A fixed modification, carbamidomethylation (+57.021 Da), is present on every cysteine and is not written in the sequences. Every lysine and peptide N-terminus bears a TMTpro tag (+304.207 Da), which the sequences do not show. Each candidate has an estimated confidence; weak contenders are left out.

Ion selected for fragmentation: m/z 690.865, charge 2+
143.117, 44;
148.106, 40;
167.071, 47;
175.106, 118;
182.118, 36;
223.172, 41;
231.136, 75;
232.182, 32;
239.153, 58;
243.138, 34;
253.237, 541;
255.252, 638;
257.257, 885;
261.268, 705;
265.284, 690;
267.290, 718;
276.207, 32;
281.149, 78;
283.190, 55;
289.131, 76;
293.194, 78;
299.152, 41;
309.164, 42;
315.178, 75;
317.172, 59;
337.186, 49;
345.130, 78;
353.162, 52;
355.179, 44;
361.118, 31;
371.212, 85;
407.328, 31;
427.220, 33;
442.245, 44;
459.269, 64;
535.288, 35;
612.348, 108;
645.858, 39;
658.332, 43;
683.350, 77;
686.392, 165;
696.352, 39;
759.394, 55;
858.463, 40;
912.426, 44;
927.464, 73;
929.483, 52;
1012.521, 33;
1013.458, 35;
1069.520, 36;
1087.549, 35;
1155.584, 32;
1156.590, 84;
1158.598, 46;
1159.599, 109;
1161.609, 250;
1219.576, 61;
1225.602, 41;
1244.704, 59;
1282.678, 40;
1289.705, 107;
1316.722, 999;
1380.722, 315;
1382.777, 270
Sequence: M(ox)AGDQVANVR 0.90
Modified residues: oxidation on M1
Elemental formula: C50[13C]7H98N16[15N]2O19S
Theoretical neutral mass: 1379.7152 Da
Cleavages seen: 3 of 9
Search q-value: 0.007
Species: Cricetulus griseus
Residues whose order the peaks leave open: A2-D4, Q5-V6, A7-R10
Peak labels:
m/z 1380.72: prec+
m/z 686.39: y6+
m/z 459.27: y4+
m/z 759.39: b5-CH4SO+
m/z 929.48: y9+
m/z 442.25: y4-NH3+
m/z 858.46: b6-CH4SO+

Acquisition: Sample species: Cricetulus griseus. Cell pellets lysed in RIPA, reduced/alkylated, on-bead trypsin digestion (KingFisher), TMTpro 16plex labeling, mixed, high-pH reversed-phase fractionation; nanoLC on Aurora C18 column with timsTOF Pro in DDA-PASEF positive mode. Conditions of this sample: run type: fraction series; strain: CHO-K1 GS; material: cells; extract: tryptic peptides, high pH reversed-phase fraction; fraction: fraction 2. Proteolytic enzyme: trypsin. The data come from timsTOF Pro.